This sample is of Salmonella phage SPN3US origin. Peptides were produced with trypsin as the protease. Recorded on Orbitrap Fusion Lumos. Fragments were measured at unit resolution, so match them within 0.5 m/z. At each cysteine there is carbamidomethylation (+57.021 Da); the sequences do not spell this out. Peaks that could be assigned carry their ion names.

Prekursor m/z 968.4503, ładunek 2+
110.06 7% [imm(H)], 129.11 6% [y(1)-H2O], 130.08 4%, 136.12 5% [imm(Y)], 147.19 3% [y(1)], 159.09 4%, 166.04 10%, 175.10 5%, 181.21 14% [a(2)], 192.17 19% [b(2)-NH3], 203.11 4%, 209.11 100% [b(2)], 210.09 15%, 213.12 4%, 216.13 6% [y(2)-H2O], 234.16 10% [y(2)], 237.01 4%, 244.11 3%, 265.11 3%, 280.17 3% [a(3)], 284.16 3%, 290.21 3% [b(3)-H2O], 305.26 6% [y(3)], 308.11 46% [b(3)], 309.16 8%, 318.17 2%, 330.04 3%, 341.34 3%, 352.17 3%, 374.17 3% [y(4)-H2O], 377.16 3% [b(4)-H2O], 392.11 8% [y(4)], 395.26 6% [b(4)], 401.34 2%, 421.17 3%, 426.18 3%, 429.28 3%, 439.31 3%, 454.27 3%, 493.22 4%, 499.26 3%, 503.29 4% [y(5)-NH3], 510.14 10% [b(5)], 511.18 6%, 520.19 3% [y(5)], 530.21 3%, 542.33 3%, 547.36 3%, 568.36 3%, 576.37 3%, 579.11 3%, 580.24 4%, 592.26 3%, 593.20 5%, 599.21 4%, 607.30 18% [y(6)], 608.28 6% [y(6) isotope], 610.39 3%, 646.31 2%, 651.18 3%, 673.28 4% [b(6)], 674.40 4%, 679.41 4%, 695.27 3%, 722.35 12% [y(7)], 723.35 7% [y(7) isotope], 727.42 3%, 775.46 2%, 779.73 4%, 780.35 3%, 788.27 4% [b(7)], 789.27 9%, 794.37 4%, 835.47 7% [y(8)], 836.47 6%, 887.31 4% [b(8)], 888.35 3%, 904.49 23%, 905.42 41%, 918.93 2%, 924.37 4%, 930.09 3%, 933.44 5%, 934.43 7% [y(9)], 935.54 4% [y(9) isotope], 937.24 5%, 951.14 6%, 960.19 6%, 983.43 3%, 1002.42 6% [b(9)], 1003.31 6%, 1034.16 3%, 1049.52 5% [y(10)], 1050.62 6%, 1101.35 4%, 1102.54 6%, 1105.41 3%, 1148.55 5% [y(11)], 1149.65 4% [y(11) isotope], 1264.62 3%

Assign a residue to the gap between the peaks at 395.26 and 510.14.
The separation is 114.88, consistent with aspartate (D) at residue mass 115.03.

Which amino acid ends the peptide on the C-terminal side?
It is lysine (K).

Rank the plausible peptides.
- AHVSDYDVDVIDSQSASK: 99%